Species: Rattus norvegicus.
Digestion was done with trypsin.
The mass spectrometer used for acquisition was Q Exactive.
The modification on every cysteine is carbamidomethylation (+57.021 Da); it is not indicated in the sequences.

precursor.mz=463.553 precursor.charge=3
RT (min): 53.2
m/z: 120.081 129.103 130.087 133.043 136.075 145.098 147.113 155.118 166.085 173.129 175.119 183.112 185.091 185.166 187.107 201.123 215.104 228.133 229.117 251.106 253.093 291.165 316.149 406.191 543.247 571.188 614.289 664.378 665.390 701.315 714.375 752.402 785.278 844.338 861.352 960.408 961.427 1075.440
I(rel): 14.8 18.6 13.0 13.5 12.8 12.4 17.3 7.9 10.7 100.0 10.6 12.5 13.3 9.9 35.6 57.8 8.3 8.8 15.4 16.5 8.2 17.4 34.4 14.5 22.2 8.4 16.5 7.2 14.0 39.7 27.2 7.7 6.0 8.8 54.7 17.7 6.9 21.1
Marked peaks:
y1 +K	147.113
y3 +GS	291.165
y4 +D	406.191
y5 +H	543.247
y6 +A	614.289
y7 +S	701.315
y8 +C	861.352
y9 +V	960.408
y10 +D	1075.440
b2 +LS	201.123
y1-H2O	129.103
y1-NH3	130.087
y8-NH3	844.338
b2-H2O	183.112
a2	173.129
LD internal	229.117
HD internal	253.093
SLD internal	316.149
imm. C(cam)	133.043
Peptide matches:
#1 LSLDVCSAHDGSK	almost certain
Chemical formula: C56H93N17O22S
Calculated monoisotopic mass: 1387.6402 Da
Intensity explained: 68%
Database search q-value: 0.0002
Source protein: Cation-independent mannose-6-phosphate receptor (Igf2r, G3V824)
Organism: Rattus norvegicus
Neutral mass: 1387.637 Da
Order not fixed by the main ion series: L1-S2, G11-S12